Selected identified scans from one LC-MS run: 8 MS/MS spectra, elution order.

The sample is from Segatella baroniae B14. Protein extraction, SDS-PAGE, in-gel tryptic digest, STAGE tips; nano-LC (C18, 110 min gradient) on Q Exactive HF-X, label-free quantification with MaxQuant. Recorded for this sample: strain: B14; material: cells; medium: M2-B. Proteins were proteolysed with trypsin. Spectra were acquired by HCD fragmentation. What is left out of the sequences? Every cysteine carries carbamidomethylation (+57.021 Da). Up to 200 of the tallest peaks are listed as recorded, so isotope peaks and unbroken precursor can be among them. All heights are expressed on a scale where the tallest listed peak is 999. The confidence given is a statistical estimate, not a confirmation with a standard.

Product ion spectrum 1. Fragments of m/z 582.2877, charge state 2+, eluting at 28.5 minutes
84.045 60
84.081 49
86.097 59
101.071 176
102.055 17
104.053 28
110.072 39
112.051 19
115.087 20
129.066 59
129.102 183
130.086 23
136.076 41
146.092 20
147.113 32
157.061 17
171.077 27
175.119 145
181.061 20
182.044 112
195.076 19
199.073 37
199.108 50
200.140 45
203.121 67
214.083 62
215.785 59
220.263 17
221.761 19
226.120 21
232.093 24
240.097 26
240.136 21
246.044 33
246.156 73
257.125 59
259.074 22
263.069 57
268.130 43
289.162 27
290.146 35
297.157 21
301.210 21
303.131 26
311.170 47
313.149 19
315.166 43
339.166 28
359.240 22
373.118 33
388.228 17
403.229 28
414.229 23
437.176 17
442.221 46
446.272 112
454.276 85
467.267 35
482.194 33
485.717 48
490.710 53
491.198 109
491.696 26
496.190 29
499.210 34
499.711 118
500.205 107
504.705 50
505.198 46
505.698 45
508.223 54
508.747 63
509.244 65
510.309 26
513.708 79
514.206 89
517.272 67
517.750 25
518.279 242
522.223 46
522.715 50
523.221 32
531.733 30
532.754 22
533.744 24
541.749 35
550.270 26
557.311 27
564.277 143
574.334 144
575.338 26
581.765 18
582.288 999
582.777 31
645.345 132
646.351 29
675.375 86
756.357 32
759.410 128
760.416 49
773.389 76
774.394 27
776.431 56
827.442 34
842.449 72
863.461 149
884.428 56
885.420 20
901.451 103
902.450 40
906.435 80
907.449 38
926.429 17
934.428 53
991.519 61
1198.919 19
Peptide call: GAQM[Oxidation]NAQSIAR with an M+1 precursor (confidence 99%)
Elemental formula: C45H79N17O17S; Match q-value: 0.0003; Organism: Segatella baroniae; Neutral mass: 1162.561 Da (M+1 peak)
Fragment matches:
ion	m/z
imm(Q-NH3)	84.05
imm(L/I)	86.10
a2	101.07
imm(M)	104.05
b2	129.07
y1	175.12
b3-NH3	240.10
y2	246.16
b3	257.13
y3	359.24
y4	446.27
y9-H2O++	508.75
y9-NH3++	509.24
y9++	517.75
y5-NH3	557.31
y5	574.33
y5 isotope	575.34
y7	759.41
y7 isotope	760.42
y8-CH4SO	842.45

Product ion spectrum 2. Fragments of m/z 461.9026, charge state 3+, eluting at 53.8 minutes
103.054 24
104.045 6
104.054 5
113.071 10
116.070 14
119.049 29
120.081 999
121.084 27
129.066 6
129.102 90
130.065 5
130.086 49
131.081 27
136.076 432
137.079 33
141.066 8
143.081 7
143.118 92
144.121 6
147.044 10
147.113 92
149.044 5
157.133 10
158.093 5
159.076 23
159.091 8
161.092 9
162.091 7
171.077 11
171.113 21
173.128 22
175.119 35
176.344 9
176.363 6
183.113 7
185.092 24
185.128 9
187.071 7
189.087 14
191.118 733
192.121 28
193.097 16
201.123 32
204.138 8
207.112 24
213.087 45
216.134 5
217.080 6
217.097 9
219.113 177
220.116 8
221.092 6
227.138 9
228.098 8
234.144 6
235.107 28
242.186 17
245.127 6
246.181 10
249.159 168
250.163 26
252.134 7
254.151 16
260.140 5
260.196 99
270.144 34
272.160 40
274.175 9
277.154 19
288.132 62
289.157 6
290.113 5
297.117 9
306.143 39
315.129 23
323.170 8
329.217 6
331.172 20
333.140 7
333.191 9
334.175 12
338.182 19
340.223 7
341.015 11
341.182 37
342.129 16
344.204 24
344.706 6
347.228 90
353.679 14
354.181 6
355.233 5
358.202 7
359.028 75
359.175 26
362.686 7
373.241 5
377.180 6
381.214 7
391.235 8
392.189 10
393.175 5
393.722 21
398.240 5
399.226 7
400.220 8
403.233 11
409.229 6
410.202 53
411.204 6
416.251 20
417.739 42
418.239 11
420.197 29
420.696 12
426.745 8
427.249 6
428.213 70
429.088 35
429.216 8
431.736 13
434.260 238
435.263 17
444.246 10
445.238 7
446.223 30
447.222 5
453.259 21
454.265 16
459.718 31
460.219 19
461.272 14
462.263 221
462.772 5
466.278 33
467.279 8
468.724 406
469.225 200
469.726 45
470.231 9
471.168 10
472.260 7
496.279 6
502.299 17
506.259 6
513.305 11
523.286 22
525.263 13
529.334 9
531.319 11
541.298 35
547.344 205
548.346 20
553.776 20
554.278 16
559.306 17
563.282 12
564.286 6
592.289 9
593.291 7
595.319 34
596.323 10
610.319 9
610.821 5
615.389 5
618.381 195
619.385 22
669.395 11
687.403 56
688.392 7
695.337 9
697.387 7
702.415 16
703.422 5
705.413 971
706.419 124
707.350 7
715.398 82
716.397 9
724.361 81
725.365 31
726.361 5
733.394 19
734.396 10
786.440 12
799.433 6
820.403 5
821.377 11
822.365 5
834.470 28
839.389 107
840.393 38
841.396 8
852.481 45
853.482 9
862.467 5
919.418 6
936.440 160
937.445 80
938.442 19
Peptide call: YLGLPDEEKYR with an M+1 precursor (confidence 99%)
Elemental formula: C63H95N15O20; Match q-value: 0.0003; Organism: Segatella baroniae; Neutral mass: 1382.686 Da (M+1 peak)
Fragment matches:
ion	m/z
imm(Y)	136.08
imm(Y) isotope	137.08
y1-NH3	158.09
y1	175.12
a2	249.16
a2 isotope	250.16
b2	277.15
y4-H2O++	289.16
b3	334.18
y2	338.18
int. PDE	342.13
y5-H2O++	353.68
y5-H2O++ isotope	354.18
y5++	362.69
y6++	420.20
y6++ isotope	420.70
y7-H2O++	459.72
y7-H2O++ isotope	460.22
y3	466.28
y3 isotope	467.28
y7++	468.72
y7++ isotope	469.23
y7++ 2nd isotope	469.73
y7++ 3rd isotope	470.23
int. PDEE	471.17
y8++	525.26
y9++	553.78
y9++ isotope	554.28
y4	595.32
y4 isotope	596.32
y10++	610.32
y10++ isotope	610.82
y5	724.36
y5 isotope	725.37
y6-H2O	821.38
y6-NH3	822.37
y6	839.39
y6 isotope	840.39
y6 2nd isotope	841.40
y7-NH3	919.42
y7	936.44
y7 isotope	937.45
y7 2nd isotope	938.44

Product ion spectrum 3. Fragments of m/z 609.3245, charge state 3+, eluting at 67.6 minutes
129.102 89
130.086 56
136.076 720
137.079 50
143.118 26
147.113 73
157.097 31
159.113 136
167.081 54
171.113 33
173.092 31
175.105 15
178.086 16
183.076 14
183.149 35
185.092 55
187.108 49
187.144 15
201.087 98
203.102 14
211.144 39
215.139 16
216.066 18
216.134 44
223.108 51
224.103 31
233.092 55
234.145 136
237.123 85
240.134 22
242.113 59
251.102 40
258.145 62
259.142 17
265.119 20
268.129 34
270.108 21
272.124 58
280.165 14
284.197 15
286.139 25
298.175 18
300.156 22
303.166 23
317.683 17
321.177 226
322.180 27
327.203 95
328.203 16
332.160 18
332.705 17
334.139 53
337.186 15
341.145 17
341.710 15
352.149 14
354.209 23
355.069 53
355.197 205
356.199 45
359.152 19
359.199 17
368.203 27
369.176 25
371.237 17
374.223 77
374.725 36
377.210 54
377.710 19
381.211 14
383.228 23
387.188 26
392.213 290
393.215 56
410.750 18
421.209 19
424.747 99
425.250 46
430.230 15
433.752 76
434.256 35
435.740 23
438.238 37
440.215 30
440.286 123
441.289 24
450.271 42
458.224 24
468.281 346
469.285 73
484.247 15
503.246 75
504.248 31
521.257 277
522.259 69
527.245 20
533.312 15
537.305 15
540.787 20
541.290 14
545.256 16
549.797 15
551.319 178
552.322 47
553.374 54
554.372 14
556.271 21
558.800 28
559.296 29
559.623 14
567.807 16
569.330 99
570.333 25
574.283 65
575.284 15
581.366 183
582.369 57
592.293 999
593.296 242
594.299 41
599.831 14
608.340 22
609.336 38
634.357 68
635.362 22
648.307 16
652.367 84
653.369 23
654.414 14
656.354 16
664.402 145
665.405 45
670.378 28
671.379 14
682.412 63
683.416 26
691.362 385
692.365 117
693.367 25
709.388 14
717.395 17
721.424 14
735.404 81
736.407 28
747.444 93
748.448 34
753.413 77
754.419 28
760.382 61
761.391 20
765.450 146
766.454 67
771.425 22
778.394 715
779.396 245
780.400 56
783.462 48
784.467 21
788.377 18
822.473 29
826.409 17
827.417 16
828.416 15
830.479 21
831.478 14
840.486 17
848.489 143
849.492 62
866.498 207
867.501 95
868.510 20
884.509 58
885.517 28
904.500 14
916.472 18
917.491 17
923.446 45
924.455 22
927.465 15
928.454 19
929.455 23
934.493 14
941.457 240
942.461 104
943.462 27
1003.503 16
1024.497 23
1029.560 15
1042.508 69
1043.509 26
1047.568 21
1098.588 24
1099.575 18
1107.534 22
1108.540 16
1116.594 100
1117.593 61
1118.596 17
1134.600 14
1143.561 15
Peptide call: IPSGLLTTTYSVAEASSK with an M+1 precursor (confidence 99%)
Elemental formula: C80H133N19O29; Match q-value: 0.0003; Organism: Segatella baroniae; Neutral mass: 1824.952 Da (M+1 peak)
Fragment matches:
ion	m/z
y1-H2O	129.10
y1-NH3	130.09
imm(Y)	136.08
imm(Y) isotope	137.08
int. GL-CO	143.12
y1	147.11
int. PS-CO	157.10
int. SV-CO	159.11
int. PS-H2O	167.08
int. GL	171.11
int. AE-CO	173.09
int. AE-H2O	183.08
a2	183.15
int. PS	185.09
int. SV	187.11
int. LT-CO	187.14
int. AE	201.09
int. TT	203.10
b2	211.14
int. LT	215.14
y2-H2O	216.13
int. YS-CO	223.11
int. PSG-H2O	224.10
int. YS-H2O	233.09
y2	234.15
int. TY-CO	237.12
int. SGL-H2O	240.13
int. PSG	242.11
int. YS	251.10
int. SGL	258.15
int. TY	265.12
int. AEA	272.12
b3-H2O	280.17
int. GLL	284.20
b3	298.18
int. VAE	300.16
y3-H2O	303.17
y3	321.18
y3 isotope	322.18
a4	327.20
a4 isotope	328.20
int. TYS-H2O	334.14
b4-H2O	337.19
int. TYS	352.15
b4	355.20
b4 isotope	356.20
int. SVAE	387.19
y4	392.21
y4 isotope	393.22
int. YSVA	421.21
a5	440.29
a5 isotope	441.29
b5-H2O	450.27
b5	468.28
b5 isotope	469.29
y5-H2O	503.25
y5-H2O isotope	504.25
y5	521.26
y5 isotope	522.26
a6	553.37
a6 isotope	554.37
int. PSGLLT	569.33
int. PSGLLT isotope	570.33
y6-H2O	574.28
y6-H2O isotope	575.28
b6	581.37
b6 isotope	582.37
y6	592.29
y6 isotope	593.30
y6 2nd isotope	594.30
a7	654.41
b7-H2O	664.40
b7-H2O isotope	665.41
b7	682.41
b7 isotope	683.42
y7	691.36
y7 isotope	692.37
y7 2nd isotope	693.37
y8-H2O	760.38
y8-H2O isotope	761.39
b8-H2O	765.45
b8-H2O isotope	766.45
y8	778.39
y8 isotope	779.40
y8 2nd isotope	780.40
b8	783.46
b8 isotope	784.47
b9-H2O	866.50
b9-H2O isotope	867.50
b9-H2O 2nd isotope	868.51
b9	884.51
b9 isotope	885.52
y9-H2O	923.45
y9-H2O isotope	924.46
y9	941.46
y9 isotope	942.46
y9 2nd isotope	943.46
y10-H2O	1024.50
b10-H2O	1029.56
y10	1042.51
y10 isotope	1043.51
b10	1047.57
b11-H2O	1116.59
b11-H2O isotope	1117.59
b11-H2O 2nd isotope	1118.60
b11	1134.60
y11	1143.56

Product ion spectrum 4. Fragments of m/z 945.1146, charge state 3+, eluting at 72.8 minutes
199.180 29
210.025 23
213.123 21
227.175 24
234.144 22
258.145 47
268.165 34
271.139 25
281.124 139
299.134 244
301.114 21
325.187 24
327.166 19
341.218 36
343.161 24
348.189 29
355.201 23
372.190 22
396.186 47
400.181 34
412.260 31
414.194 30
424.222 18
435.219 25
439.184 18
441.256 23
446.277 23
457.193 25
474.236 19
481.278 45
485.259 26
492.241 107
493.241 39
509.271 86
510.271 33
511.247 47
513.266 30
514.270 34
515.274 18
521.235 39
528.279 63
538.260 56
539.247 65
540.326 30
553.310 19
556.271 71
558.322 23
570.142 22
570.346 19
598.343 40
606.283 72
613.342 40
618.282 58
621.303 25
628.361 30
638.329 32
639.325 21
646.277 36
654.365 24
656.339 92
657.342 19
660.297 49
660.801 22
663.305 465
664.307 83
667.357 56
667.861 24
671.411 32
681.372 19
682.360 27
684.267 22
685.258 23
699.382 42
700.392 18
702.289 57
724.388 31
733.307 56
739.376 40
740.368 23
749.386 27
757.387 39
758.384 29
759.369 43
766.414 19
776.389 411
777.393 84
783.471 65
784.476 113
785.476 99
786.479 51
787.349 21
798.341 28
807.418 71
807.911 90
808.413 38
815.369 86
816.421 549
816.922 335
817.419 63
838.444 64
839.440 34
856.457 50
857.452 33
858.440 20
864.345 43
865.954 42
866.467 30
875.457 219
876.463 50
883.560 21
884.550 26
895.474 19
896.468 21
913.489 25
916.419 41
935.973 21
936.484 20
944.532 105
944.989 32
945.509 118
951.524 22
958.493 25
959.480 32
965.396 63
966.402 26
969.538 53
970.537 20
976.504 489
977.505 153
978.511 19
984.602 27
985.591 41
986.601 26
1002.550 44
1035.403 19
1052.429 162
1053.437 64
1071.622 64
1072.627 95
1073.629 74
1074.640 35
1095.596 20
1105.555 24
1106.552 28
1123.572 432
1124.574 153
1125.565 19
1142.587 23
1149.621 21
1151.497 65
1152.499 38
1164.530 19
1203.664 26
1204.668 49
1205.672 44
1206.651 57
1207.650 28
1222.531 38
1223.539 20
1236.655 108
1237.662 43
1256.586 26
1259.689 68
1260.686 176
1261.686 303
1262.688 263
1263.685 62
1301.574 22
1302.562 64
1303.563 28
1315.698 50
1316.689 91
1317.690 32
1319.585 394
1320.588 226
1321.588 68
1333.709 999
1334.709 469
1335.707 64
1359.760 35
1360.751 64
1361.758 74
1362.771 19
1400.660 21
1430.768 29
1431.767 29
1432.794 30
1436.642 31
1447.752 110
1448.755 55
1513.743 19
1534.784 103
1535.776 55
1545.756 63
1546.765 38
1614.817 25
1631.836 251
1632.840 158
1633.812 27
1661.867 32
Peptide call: LLNAWTPTNMGSNIPAVSTMDNNNEK with an M+1 precursor (confidence 85%)
Elemental formula: C119H190N34O42S2; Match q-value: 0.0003; Organism: Segatella baroniae; Neutral mass: 2832.322 Da (M+1 peak)
Fragment matches:
ion	m/z
a2	199.18
b2	227.18
y2-H2O	258.15
b3	341.22
y3-H2O	372.19
b4	412.26
y5	618.28
y12++	660.30
y12++ isotope	660.80
b6-H2O	681.37
b6-NH3	682.36
b6	699.38
b6 isotope	700.39
y6	733.31
y7	864.35
y8	965.40
y8 isotope	966.40
y9-NH3	1035.40
y9	1052.43
y9 isotope	1053.44
y10	1151.50
y10 isotope	1152.50
y11	1222.53
y11 isotope	1223.54
y12-H2O	1301.57
y12-NH3	1302.56
y12-NH3 isotope	1303.56
y12	1319.59
y12 isotope	1320.59
y12 2nd isotope	1321.59
b13	1400.66
b14	1513.74

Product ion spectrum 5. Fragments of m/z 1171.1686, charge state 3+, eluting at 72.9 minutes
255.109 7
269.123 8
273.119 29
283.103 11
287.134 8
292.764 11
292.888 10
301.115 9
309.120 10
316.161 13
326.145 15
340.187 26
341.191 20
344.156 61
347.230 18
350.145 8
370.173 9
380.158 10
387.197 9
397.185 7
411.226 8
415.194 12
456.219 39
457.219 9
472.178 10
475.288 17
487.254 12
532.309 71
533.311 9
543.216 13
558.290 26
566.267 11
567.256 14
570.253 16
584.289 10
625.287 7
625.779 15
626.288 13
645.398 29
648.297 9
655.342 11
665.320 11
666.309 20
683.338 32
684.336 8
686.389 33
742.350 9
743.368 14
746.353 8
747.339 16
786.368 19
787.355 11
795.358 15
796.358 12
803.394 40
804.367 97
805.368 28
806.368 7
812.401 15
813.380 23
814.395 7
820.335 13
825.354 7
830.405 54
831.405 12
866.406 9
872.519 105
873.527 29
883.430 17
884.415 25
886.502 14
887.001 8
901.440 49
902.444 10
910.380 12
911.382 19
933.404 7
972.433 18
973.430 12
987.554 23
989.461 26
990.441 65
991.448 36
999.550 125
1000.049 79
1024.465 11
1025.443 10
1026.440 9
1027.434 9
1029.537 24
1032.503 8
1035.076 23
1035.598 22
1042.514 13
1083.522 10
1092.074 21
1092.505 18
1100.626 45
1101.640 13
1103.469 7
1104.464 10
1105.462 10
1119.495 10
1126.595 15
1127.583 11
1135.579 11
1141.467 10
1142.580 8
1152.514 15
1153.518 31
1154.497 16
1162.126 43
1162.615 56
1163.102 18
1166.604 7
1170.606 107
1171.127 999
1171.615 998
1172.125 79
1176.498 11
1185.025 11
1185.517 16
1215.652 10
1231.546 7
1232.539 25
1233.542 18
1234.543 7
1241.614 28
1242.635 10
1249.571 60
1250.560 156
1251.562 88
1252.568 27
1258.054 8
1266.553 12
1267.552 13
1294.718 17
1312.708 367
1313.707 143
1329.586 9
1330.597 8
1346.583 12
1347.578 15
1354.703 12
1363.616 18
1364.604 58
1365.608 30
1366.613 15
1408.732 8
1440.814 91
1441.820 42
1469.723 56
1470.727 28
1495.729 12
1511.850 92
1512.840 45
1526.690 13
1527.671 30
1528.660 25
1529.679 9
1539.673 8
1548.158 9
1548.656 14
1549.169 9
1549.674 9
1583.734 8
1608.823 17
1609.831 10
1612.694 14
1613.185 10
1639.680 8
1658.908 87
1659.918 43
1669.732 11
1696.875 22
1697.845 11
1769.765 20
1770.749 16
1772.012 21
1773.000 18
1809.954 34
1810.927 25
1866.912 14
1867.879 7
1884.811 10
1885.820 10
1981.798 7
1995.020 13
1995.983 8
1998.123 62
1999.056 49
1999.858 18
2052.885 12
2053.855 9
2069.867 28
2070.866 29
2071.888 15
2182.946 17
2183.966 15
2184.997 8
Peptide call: ASQGASTDEMYWLANDNQYNPYWGYQN[Deamidated]GHK with an M+2 precursor (confidence 90%)
Elemental formula: C155H209N41O52S; Organism: Segatella baroniae; Neutral mass: 3510.484 Da (M+2 peak)
Fragment matches:
ion	m/z
int. SQG-H2O	255.11
b3-H2O	269.12
int. SQG	273.12
b3	287.13
int. AND	301.12
a4	316.16
b4-H2O	326.15
b4	344.16
a5	387.20
b5-H2O	397.19
b5	415.19
y4	456.22
y4 isotope	457.22
int. NDNQ	472.18
y5-NH3	567.26
y10++	625.78
y6	747.34
y7	804.37
y7 isotope	805.37
y7 2nd isotope	806.37
y8	990.44
y8 isotope	991.45
y9	1153.52
y19-NH3++	1176.50
y19++	1185.03
y19++ isotope	1185.52
y10	1250.56
y10 isotope	1251.56
y10 2nd isotope	1252.57
y20-NH3++	1258.05
y20++	1266.55
y11-NH3	1347.58
y11	1364.60
y11 isotope	1365.61
y11 2nd isotope	1366.61
y12	1527.67
y25++	1548.16
y25++ isotope	1548.66
y25++ 2nd isotope	1549.17
y25++ 3rd isotope	1549.67
y14	1769.77
y15	1884.81
y15 isotope	1885.82
y16-NH3	1981.80
y17	2069.87
y17 isotope	2070.87
y18	2182.95
y18 isotope	2183.97

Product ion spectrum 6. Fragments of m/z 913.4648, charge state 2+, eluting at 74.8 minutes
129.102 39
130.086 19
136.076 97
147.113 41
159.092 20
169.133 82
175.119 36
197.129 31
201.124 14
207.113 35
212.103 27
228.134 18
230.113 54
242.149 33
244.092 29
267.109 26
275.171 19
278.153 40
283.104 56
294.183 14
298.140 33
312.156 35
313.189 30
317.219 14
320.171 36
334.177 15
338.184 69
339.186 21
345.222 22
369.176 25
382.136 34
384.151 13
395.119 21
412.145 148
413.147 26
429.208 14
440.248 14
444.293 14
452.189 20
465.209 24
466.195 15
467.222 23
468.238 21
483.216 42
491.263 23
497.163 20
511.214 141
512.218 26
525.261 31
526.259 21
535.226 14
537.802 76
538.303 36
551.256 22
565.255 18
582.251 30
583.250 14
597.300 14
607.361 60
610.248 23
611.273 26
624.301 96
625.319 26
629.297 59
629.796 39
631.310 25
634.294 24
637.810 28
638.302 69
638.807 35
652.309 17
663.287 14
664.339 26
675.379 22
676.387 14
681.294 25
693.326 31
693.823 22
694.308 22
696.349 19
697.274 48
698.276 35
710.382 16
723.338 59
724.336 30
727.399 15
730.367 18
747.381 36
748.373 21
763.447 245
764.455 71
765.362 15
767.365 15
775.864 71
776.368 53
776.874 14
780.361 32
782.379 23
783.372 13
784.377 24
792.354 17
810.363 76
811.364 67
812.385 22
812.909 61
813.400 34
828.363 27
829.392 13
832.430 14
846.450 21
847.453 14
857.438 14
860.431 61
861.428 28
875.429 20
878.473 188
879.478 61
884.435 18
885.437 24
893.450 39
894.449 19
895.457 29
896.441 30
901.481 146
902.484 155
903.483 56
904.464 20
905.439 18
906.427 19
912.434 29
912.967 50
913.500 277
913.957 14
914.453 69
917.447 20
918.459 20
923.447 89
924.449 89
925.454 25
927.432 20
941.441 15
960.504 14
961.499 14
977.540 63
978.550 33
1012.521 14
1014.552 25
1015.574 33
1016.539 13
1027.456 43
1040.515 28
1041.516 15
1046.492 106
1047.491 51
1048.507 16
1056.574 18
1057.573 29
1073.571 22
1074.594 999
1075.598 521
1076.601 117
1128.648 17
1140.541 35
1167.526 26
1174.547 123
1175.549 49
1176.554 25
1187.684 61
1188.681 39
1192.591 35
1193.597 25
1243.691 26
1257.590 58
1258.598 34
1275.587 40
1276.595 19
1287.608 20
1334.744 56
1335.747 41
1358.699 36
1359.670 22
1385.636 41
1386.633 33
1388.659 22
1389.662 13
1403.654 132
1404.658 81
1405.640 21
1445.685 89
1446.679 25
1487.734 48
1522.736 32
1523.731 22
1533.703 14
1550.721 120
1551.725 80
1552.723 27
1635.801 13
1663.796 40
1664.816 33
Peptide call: SLHEDDLIPEALNVMK with an M+2 precursor (confidence 90%)
Elemental formula: C79H130N20O27S; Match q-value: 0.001; Organism: Segatella baroniae; Neutral mass: 1824.915 Da (M+2 peak)
Fragment matches:
ion	m/z
y1-H2O	129.10
y1-NH3	130.09
y1	147.11
b2	201.12
y2	278.15
b3-H2O	320.17
b3	338.18
b3 isotope	339.19
b4	467.22
y4	491.26
b5	582.25
b5 isotope	583.25
y6	675.38
y6 isotope	676.39
b6	697.27
b6 isotope	698.28
b7-H2O	792.35
b7	810.36
b7 isotope	811.36
y15-NH3++	860.43
y8	901.48
y8 isotope	902.48
y8 2nd isotope	903.48
b8-H2O	905.44
b8	923.45
b8 isotope	924.45
b8 2nd isotope	925.45
y9	1014.55

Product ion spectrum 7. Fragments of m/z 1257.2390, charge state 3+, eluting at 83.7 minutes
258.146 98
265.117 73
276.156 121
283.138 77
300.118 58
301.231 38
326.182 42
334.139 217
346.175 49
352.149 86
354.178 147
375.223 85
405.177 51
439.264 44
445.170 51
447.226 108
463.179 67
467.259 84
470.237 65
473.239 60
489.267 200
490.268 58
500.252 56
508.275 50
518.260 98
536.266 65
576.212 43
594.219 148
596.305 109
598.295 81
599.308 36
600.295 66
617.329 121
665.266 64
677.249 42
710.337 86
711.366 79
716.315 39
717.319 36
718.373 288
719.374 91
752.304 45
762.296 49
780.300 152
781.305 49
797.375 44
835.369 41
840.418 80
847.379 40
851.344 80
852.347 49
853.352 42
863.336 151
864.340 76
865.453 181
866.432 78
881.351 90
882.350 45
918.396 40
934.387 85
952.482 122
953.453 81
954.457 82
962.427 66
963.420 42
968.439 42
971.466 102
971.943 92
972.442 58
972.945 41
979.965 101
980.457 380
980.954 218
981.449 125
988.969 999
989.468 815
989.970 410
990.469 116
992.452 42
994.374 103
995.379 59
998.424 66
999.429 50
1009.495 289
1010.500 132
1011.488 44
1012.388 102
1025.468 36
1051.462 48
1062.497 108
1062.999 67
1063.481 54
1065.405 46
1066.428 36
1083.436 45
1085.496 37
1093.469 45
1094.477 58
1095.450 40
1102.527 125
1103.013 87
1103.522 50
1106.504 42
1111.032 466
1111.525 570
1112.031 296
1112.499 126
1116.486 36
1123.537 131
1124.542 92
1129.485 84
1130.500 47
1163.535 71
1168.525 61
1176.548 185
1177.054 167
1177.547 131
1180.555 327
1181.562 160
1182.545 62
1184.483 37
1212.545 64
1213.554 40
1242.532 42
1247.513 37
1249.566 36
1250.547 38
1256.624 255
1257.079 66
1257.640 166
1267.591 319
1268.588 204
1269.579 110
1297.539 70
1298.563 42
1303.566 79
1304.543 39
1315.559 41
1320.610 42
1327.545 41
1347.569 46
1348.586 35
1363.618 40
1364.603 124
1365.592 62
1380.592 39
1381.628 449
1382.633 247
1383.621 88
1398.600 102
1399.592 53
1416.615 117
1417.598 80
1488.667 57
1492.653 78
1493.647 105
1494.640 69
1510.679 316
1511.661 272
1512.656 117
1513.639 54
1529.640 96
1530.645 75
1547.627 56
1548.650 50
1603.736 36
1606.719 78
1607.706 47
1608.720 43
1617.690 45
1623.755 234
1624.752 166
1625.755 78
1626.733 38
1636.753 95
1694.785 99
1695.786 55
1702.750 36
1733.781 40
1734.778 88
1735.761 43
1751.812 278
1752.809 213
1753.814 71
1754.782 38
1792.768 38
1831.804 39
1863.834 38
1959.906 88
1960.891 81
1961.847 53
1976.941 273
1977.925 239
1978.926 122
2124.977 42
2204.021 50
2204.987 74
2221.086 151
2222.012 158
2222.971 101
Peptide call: TYSIAPDSYMWTMPFPQGALENSGNGSFTQNVEK with an M+2 precursor (confidence 99%)
Elemental formula: C167H243N41O55S2; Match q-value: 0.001; Organism: Segatella baroniae; Neutral mass: 3768.695 Da (M+2 peak)
Fragment matches:
ion	m/z
y2-H2O	258.15
b2	265.12
y2	276.16
int. PQG	283.14
int. PDS	300.12
b3-H2O	334.14
b3	352.15
int. PQGA	354.18
y3	375.22
b4-H2O	447.23
int. PDSY	463.18
int. PQGAL	467.26
int. PFPQ	470.24
y4	489.27
y4 isotope	490.27
a5	508.28
b5-H2O	518.26
b5	536.27
int. PDSYM	594.22
int. PQGALE	596.31
int. PFPQGA	598.30
y5-H2O	599.31
y5-NH3	600.30
y5	617.33
y6	718.37
y6 isotope	719.37
int. PDSYMW	780.30
int. PDSYMW isotope	781.31
b8	835.37
y7	865.45
y8	952.48
y19-H2O++	979.97
y19-NH3++	980.46
y19-NH3++ isotope	980.95
y19-NH3++ 2nd isotope	981.45
y19++	988.97
y19++ isotope	989.47
y19++ 2nd isotope	989.97
y19++ 3rd isotope	990.47
y9-NH3	992.45
y9	1009.50
y9 isotope	1010.50
y20++	1062.50
y20++ isotope	1063.00
y21-NH3++	1102.53
y10-NH3	1106.50
y21++	1111.03
y21++ isotope	1111.53
y21++ 2nd isotope	1112.03
y10	1123.54
y10 isotope	1124.54
b10	1129.49
y11-NH3	1163.54
y22++	1176.55
y22++ isotope	1177.05
y22++ 2nd isotope	1177.55
y11	1180.56
y11 isotope	1181.56
y12-H2O	1249.57
precursor-H2O+++	1250.55
y12	1267.59
y12 isotope	1268.59
b11-H2O	1297.54
b11	1315.56
y13-H2O	1363.62
y13-NH3	1364.60
y13	1381.63
y13 isotope	1382.63
b12-H2O	1398.60
b12-H2O isotope	1399.59
b12	1416.62
y14-H2O	1492.65
y14-NH3	1493.65
y14-NH3 isotope	1494.64
y14	1510.68
b13-H2O	1529.64
b13-H2O isotope	1530.65
b13	1547.63
y15-NH3	1606.72
y15	1623.76
y15 isotope	1624.75
y15 2nd isotope	1625.76
y16	1694.79
y16 isotope	1695.79
y17-H2O	1733.78
y17-NH3	1734.78
y17	1751.81
y17 isotope	1752.81
y17 2nd isotope	1753.81
y19-NH3	1959.91
y19	1976.94
y21-NH3	2204.02
y21	2221.09

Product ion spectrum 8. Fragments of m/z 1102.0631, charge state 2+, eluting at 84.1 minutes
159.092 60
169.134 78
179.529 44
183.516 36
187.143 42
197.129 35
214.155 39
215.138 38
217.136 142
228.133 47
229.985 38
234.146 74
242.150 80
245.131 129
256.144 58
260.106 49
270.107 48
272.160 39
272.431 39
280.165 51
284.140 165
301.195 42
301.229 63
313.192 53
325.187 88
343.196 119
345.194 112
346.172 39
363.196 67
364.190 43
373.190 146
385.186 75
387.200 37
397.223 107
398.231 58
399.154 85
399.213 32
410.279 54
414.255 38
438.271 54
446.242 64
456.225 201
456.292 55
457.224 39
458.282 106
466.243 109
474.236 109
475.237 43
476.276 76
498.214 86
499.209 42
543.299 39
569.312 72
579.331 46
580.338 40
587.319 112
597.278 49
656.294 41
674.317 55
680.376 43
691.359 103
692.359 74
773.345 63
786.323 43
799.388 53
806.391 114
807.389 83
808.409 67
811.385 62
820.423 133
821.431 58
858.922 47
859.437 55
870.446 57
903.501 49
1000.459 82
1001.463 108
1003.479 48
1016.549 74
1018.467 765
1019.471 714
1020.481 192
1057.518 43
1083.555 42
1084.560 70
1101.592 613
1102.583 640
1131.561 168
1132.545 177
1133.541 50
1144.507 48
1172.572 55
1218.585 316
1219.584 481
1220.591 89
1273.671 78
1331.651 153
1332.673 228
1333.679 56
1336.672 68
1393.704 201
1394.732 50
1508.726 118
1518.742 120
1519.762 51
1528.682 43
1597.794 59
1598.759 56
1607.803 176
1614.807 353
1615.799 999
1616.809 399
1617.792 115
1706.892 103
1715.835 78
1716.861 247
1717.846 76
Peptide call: LMAGITPWLSLPDDNTLESK with an M+2 precursor (confidence 99%)
Elemental formula: C98H157N23O32S; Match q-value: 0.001; Organism: Segatella baroniae; Neutral mass: 2202.112 Da (M+2 peak)
Fragment matches:
ion	m/z
imm(W)	159.09
a2	217.14
y2	234.15
int. AGI	242.15
b2	245.13
int. MAG	260.11
int. GIT	272.16
int. AGIT	343.20
a4	345.19
b4	373.19
int. TPW	385.19
int. WLS	387.20
int. PWL	397.22
y4	476.28
b6-H2O	569.31
b6	587.32
y6	691.36
y6 isotope	692.36
y14-NH3++	799.39
y7	806.39
y7 isotope	807.39
b8	870.45
y9-H2O	1000.46
y9-H2O isotope	1001.46
y9	1018.47
y9 isotope	1019.47
y9 2nd isotope	1020.48
y10	1131.56
y11	1218.59
y11 isotope	1219.58
y11 2nd isotope	1220.59
y12	1331.65
y14-NH3	1597.79
b15-NH3	1607.80
y14	1614.81
y14 isotope	1615.80
y14 2nd isotope	1616.81
y15	1715.84